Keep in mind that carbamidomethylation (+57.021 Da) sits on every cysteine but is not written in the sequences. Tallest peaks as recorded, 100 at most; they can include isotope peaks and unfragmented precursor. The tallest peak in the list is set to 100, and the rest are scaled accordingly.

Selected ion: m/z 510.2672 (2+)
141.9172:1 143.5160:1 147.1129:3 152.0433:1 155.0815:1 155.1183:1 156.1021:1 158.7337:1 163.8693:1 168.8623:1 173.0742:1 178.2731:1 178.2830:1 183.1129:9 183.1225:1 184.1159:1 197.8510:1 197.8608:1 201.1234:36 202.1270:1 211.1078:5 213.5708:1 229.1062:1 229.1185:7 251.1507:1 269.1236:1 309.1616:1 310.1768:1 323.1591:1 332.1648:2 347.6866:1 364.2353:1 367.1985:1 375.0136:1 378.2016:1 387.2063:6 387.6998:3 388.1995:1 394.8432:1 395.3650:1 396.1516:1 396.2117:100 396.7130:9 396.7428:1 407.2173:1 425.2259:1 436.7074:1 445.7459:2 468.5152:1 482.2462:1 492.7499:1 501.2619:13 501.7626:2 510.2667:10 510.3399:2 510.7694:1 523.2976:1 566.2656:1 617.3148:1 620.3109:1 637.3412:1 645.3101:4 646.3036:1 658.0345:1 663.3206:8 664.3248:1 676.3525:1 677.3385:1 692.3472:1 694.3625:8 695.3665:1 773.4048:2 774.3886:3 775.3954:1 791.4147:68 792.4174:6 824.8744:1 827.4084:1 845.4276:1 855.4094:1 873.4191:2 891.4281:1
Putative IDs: {"EVPGNRGYK": "99%"}
Modifications: none
Elemental formula: C44H70N14O14
Cleavages seen: 8 of 8
Measured neutral mass: 1018.520 Da
Residues the ladder does not order: none
Identified fragments: y1 at 147.1129, int(PG) at 155.0815, a2 at 201.1234, a2 13C at 202.1270, b2-18 at 211.1078, b2 at 229.1185, int(PGN) at 269.1236, y2 at 310.1768, y6^2 at 347.6866, y3 at 367.1985, y7-17^2 at 387.6998, y7-17^2 13C at 388.1995, y7^2 at 396.2117, y7^2 13C at 396.7130, int(PGNR) at 425.2259, y8^2 at 445.7459, int(PGNRG) at 482.2462, precursor-18^2 at 501.2619, precursor-18^2 13C at 501.7626, precursor^2 at 510.2667, precursor^2 13C at 510.7694, y4 at 523.2976, y5-17 at 620.3109, y5 at 637.3412, int(PGNRGY) at 645.3101, y6-17 at 677.3385, b7-18 at 692.3472, y6 at 694.3625, y6 13C at 695.3665, y7-17 at 774.3886, y7-17 13C at 775.3954, y7 at 791.4147, y7 13C at 792.4174, a8 at 845.4276, b8-18 at 855.4094, b8 at 873.4191

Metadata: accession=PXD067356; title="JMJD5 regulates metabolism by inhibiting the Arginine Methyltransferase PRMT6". Organisms in this study: Homo sapiens and Mus musculus. Conditions of this sample: genotype: JMJD5 wild type. Digestion enzyme: trypsin. Spectra were recorded on Orbitrap Fusion Lumos using HCD fragmentation.